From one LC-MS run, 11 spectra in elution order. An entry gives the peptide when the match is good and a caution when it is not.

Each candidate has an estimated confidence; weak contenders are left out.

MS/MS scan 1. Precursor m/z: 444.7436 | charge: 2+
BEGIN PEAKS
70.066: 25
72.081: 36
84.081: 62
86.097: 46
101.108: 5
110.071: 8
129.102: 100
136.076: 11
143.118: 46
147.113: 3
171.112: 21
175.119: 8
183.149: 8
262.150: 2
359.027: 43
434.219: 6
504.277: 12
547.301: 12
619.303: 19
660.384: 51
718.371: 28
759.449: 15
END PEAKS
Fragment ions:
m/z 175.12: y1 +R
m/z 262.15: y2 +S
m/z 504.28: y4 +IE
m/z 619.30: y5 +D
m/z 718.37: y6 +V
m/z 171.11: b2 +AV
m/z 143.12: a2
m/z 72.08: immonium V
m/z 86.10: immonium L/I
Possible peptides:
1. AVVDIESR	99%
Mods: none; Theoretical neutral mass: 887.4712 Da; Precursor mass error: +1.6 ppm; Matched intensity: 39%; Protein's organism: Pseudomonas putida; Observed mass: 887.473 Da; Residues the ladder does not order: A1-V2, I5-E6

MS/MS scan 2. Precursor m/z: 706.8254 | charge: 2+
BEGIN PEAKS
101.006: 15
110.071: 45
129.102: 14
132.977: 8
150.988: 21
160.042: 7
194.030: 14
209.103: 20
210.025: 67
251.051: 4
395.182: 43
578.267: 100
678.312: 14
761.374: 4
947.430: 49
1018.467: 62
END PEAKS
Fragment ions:
m/z 761.37: y6
m/z 947.43: y8 +GE
m/z 1018.47: y9 +A
m/z 578.27: y10^2 +H
m/z 395.18: b3 +AWH
m/z 209.10: internal HA
m/z 110.07: immonium H
Possible peptides:
1. AWHAGESQWQGR	90%
Mods: none; Theoretical neutral mass: 1411.6381 Da; Precursor mass error: -1.3 ppm; Matched intensity: 66%; Protein's organism: Pseudomonas putida; Observed mass: 1411.636 Da; Residues the ladder does not order: A1-W2, G5-E6, S7-R12

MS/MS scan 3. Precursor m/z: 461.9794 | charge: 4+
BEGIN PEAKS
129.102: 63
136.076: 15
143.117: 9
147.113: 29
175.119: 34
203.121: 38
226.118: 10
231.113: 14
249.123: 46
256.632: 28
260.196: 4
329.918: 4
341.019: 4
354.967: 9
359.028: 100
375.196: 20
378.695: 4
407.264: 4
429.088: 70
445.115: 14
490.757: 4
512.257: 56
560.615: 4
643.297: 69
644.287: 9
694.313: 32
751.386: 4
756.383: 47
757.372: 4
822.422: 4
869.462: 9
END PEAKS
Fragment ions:
m/z 175.12: y1 +R
m/z 375.20: y3 +AE
m/z 512.26: y4 +H
m/z 256.63: y4^2
m/z 643.30: y5 +M
m/z 756.38: y6 +I
m/z 378.70: y6^2
m/z 869.46: y7 +I
m/z 490.76: y8-NH3^2
m/z 249.12: a2
Possible peptides:
1. FEDKAGAEQIIMHAER	90%
Mods: none; Theoretical neutral mass: 1843.8887 Da; Precursor mass error: -0.1 ppm; Matched intensity: 42%; Protein's organism: Pseudomonas putida; Observed mass: 1843.888 Da; Residues the ladder does not order: F1-Q9, A14-E15

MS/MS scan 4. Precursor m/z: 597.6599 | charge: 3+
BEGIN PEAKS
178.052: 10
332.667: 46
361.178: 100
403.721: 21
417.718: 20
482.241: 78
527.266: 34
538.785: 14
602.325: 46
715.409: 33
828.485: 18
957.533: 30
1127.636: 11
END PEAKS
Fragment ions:
m/z 602.33: y5
m/z 715.41: y6 +I
m/z 828.49: y7 +I
m/z 957.53: y8 +E
m/z 1127.64: y10 +GI
m/z 527.27: b5
m/z 332.67: b6^2 +H
m/z 361.18: b7^2 +G
m/z 417.72: b8^2 +I
m/z 482.24: b9^2 +E
m/z 538.79: b10^2 +I
Possible peptides:
1. RNNAAHGIEIIGEQLR	90%
Mods: none; Theoretical neutral mass: 1789.9547 Da; Precursor mass error: +1.8 ppm; Matched intensity: 93%; Protein's organism: Pseudomonas putida; Observed mass: 1789.958 Da; Residues the ladder does not order: R1-A5, G12-R16

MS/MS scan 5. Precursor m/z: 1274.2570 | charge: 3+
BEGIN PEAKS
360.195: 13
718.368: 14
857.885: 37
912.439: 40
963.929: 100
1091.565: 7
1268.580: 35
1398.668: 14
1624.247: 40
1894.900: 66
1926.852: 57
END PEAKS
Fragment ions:
m/z 360.20: y4
m/z 718.37: y7 +MNL
m/z 912.44: y9 +GH
m/z 1398.67: y14
m/z 857.89: y17^2 +GQM
m/z 1926.85: y19 +PD
m/z 963.93: y19^2
m/z 1624.25: y33^2
m/z 1091.57: b10
m/z 1894.90: b19
m/z 1268.58: p-NH3^3
Possible peptides:
1. LC(+57.02)ATQPHGLISGSGMDVGLPDGQMGNSEVGHMNLGAGR	60%
Observed mass: 3819.749 Da

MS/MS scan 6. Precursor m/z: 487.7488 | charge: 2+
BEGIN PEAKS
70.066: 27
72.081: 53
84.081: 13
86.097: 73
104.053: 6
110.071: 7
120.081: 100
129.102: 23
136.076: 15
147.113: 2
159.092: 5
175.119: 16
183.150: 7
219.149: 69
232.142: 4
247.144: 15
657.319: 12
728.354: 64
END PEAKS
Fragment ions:
m/z 175.12: y1 +R
m/z 657.32: y5
m/z 728.35: y6 +A
m/z 247.14: b2 +FV
m/z 219.15: a2
m/z 72.08: immonium V
m/z 104.05: immonium M
m/z 120.08: immonium F
Possible peptides:
1. FVAGFFMR	90%
Mods: none; Theoretical neutral mass: 973.4844 Da; Precursor mass error: -1.4 ppm; Matched intensity: 66%; Protein's organism: Pseudomonas putida; Observed mass: 973.483 Da; Residues the ladder does not order: F1-V2, G4-M7

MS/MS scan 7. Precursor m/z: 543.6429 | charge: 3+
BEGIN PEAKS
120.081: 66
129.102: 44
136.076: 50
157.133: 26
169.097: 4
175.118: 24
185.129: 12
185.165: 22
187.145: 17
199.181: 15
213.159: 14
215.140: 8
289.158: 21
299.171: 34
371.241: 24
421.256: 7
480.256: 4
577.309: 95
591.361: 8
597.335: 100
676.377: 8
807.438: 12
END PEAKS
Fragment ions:
m/z 175.12: y1 +R
m/z 480.26: y4 +AFS
m/z 577.31: y5 +P
m/z 289.16: y5^2
m/z 676.38: y6 +V
m/z 185.13: b2 +AL
m/z 157.13: a2
m/z 169.10: internal PA
m/z 120.08: immonium F
Possible peptides:
1. ALAGQSLALQVPAFSR	90%
Mods: none; Theoretical neutral mass: 1627.9046 Da; Precursor mass error: +1.4 ppm; Matched intensity: 42%; Protein's organism: Pseudomonas putida; Observed mass: 1627.907 Da; Residues the ladder does not order: A1-L2, A3-Q10, A13-S15

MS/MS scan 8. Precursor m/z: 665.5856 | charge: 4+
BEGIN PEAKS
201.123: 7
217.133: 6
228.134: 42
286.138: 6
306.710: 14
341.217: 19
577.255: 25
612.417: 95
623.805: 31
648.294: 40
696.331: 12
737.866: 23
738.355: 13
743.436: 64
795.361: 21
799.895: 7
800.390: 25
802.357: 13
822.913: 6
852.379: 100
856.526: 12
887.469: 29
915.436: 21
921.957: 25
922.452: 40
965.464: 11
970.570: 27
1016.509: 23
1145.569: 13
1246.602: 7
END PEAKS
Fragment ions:
m/z 612.42: y5
m/z 306.71: y5^2
m/z 887.47: y7 +C(+57.02)D
m/z 1016.51: y8 +E
m/z 1145.57: y9 +E
m/z 1246.60: y10 +T
m/z 623.81: y10^2
m/z 737.87: y12^2 +DL
m/z 822.91: y14^2 +AV
m/z 802.36: b6
m/z 915.44: b7 +L
m/z 286.14: internal AVD
Possible peptides:
1. MQYEHLLVAVDLTEEC(+57.02)DPVIKR with an M+1 precursor	90%
Mods: carbamidomethylation on C16; Theoretical neutral mass: 2657.3193 Da; Matched intensity: 36%; Observed mass: 2658.313 Da (M+1 peak); Residues the ladder does not order: M1-L6, A9-V10, D11-L12, C16-D17, P18-R22

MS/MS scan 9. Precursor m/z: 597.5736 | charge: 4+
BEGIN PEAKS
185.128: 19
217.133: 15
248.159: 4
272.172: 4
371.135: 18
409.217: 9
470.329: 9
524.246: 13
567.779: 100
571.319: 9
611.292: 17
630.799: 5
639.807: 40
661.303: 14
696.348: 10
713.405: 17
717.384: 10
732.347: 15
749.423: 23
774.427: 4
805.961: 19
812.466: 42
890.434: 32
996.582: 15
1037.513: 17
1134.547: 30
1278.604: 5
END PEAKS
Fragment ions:
m/z 248.16: y2 +TK
m/z 571.32: y5 +HSV
m/z 890.43: y8 +GFD
m/z 1134.55: y10 +PF
m/z 567.78: y10^2
m/z 611.29: y11^2 +S
m/z 1278.60: y12 +G
m/z 639.81: y12^2
m/z 696.35: y13^2 +I
m/z 812.47: b7
m/z 996.58: b9 +LA
m/z 749.42: b14^2
m/z 630.80: y12-H2O^2
m/z 185.13: internal LA
Possible peptides:
1. LKVGEWVLAIGSPFGFDHSVTK	90%
Mods: none; Theoretical neutral mass: 2386.2685 Da; Precursor mass error: -1.3 ppm; Matched intensity: 68%; Protein's organism: Pseudomonas putida; Observed mass: 2386.265 Da; Residues the ladder does not order: L1-V7, L8-A9, P13-F14, G15-D17, H18-V20, T21-K22

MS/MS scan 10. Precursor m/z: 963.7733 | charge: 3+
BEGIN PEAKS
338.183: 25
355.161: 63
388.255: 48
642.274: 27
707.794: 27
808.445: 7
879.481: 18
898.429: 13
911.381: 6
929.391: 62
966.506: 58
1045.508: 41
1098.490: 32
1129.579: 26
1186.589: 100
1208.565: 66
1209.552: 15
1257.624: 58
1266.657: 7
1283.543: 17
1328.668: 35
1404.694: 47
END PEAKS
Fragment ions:
m/z 388.26: y4
m/z 808.45: y7 +C(+57.02)FI
m/z 879.48: y8 +A
m/z 966.51: y9 +S
m/z 1129.58: y10 +Y
m/z 1186.59: y11 +G
m/z 1257.62: y12 +A
m/z 1328.67: y13 +A
m/z 929.39: b11
m/z 1283.54: b14 +PEQ
m/z 911.38: b11-H2O
m/z 355.16: internal PEQ
Possible peptides:
1. ELGGAGGDGTNPEQMFAAGYSAC(+57.02)FIGALK	90%
Mods: carbamidomethylation on C23; Theoretical neutral mass: 2888.3109 Da; Precursor mass error: -4.4 ppm; Matched intensity: 62%; Protein's organism: Pseudomonas putida; Observed mass: 2888.298 Da; Residues the ladder does not order: E1-N11, P12-Q14, M15-F16, C23-I25, G26-K29

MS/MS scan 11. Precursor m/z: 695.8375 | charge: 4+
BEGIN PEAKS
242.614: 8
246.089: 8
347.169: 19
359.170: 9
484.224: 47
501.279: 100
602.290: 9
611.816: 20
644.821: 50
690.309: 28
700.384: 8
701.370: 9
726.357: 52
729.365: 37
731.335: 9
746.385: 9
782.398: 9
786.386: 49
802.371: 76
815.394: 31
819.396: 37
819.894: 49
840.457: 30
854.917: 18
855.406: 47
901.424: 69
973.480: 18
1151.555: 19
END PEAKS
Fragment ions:
m/z 347.17: y3 +GDR
m/z 484.22: y4 +H
m/z 242.61: y4^2
m/z 726.36: y6 +EL
m/z 855.41: y7 +E
m/z 690.31: y11^2
m/z 815.39: y13^2 +HI
m/z 746.39: b6
m/z 1151.56: b9 +YLE
m/z 644.82: b10^2 +H
m/z 701.37: b11^2 +I
m/z 729.37: b6-NH3
Possible peptides:
1. RPYTLDYLEHIFTEFEELHGDR	90%
Mods: none; Theoretical neutral mass: 2779.3242 Da; Precursor mass error: -1.2 ppm; Matched intensity: 41%; Protein's organism: Pseudomonas putida; Observed mass: 2779.321 Da; Residues the ladder does not order: R1-D6, Y7-E9, F12-F15, E17-L18, G20-R22

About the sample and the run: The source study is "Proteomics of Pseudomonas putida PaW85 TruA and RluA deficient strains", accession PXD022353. The sample derives from Pseudomonas putida KT2440. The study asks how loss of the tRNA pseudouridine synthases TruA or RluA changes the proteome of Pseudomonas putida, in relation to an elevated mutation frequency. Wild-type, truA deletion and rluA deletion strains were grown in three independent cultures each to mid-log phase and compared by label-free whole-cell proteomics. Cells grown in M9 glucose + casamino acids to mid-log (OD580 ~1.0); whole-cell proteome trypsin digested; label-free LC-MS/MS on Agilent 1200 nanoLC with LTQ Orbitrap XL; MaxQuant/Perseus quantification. Recorded for this sample: strain: PaW85 (KT2440 isogenic); material: whole cells; genotype: wild type; medium: M9 glucose + casamino acids; time: mid-log phase. Digestion enzyme: trypsin. These spectra were measured on LTQ Orbitrap XL.